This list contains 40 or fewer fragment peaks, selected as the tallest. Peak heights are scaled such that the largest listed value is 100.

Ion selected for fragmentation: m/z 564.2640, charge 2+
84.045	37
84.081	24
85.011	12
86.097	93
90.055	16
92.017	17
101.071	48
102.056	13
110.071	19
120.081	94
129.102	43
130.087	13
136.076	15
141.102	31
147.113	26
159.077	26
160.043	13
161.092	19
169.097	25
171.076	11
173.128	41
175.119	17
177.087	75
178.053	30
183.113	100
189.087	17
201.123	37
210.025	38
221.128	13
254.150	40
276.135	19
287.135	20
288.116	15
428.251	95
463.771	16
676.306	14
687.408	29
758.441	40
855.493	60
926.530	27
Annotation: y1 +A at 90.055 | y2 +S at 177.087 | b2 +TS at 189.087 | b7 at 676.306 | y2-H2O at 159.077 | y3-H2O at 287.135 | y3-NH3 at 288.116 | b2-H2O at 171.076 | a2 at 161.092 | immonium E-H2O at 84.045 | immonium Q at 101.071 | immonium E at 102.056 | immonium F at 120.081
Peptide call: TSTGEVTFQSA (0.90)
Modifications: none; Formula: C47H74N12O20; Monoisotopic mass: 1126.5142 Da; Error: -0.7 ppm; Backbone bonds with an ion: 4 of 10; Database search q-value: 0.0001; Measured neutral mass: 1126.513 Da; Order taken from the database: T1-S2, T3-T7, F8-Q9
Apparently also in the isolation window: VTAPAGELQLK, 2+, precursor 563.83. Ions: y1 at 147.113 | b2 at 201.123 | y6 at 687.408 | y7 at 758.441 | y8 at 855.493 | y9 at 926.530

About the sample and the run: The sample comes from Arabidopsis thaliana. Recorded for this sample: material: seedlings, GFP immunoprecipitate. The peptides come from proteins digested with trypsin. Instrument of acquisition: Q Exactive Plus.